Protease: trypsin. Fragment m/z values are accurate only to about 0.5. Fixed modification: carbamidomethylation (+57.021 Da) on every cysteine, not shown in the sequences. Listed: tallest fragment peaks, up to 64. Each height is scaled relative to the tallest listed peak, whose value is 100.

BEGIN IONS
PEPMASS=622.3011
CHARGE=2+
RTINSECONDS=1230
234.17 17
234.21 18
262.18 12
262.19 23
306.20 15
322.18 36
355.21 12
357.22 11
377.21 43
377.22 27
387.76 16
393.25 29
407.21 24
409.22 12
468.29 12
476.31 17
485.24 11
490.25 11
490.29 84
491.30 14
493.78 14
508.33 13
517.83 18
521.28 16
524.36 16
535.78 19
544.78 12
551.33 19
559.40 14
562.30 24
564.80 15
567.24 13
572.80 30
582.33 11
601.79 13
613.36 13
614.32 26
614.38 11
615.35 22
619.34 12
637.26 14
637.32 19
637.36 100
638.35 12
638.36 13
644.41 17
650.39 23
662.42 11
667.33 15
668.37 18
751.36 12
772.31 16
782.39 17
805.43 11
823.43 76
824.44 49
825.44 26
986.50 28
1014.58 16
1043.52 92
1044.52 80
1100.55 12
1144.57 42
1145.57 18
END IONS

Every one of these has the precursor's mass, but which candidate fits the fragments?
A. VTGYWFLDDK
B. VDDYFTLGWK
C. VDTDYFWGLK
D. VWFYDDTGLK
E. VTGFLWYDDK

Answer: A

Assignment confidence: 99%
Ion assignments: 262.19 (y2+), 377.21 (y3+), 393.25 (a4+), 490.29 (y4+), 491.30 (y4+ isotope), 493.78 (y7++), 572.80 (y9++), 613.36 (parent-H2O++), 619.34 (y5-H2O+), 637.36 (y5+), 638.35 (y5+ isotope), 805.43 (y6-H2O+), 823.43 (y6+), 824.44 (y6+ isotope), 986.50 (y7+), 1043.52 (y8+), 1144.57 (y9+), 1145.57 (y9+ isotope)